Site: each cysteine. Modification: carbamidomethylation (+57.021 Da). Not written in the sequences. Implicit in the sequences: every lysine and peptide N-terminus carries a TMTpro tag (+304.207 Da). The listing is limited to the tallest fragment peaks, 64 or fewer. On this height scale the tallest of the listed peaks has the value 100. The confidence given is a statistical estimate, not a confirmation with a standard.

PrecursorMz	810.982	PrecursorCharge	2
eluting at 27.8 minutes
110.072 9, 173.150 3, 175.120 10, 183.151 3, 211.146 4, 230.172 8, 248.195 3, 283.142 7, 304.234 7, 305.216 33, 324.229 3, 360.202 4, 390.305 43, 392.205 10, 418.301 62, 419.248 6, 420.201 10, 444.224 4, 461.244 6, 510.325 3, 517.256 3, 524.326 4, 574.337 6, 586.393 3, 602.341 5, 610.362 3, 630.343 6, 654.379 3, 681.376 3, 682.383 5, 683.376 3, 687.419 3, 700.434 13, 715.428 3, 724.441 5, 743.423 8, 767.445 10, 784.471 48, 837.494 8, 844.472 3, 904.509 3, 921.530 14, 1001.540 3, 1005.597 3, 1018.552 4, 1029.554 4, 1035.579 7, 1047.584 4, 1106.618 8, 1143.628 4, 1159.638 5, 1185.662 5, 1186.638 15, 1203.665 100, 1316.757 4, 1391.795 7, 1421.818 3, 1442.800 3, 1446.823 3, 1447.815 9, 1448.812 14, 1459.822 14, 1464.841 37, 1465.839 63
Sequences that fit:
  LPANHPLLTGQR | firm, 99%
Calculated mass: 1619.9432 Da; Explained intensity: 65%; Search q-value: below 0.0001; Order taken from the database: G10-Q11
Matched peaks:
  110.072 imm H
  175.120 y1
  183.151 internal PL-CO
  211.146 internal PL
  283.142 internal PAN
  305.216 tag ion
  324.229 internal PLL
  360.202 y3
  390.305 a1
  418.301 b1
  420.201 internal PANH
  444.224 y4-NH3
  461.244 y4
  517.256 internal PANHP
  524.326 b7++
  574.337 y5
  586.393 b3
  602.341 y11++
  610.362 internal PLLTGQ
  630.343 internal PANHPL
  687.419 y6
  700.434 b4
  767.445 y7-NH3
  784.471 y7
  837.494 b5
  904.509 y8-NH3
  921.530 y8
  1018.552 y9-NH3
  1035.579 y9
  1106.618 y10
  1185.662 y11-H2O
  1186.638 y11-NH3
  1203.665 y11

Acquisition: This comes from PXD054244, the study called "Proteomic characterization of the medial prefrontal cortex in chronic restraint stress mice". The biological material was derived from Mus musculus. Digestion protease: trypsin. Acquisition was done on Orbitrap Fusion Lumos.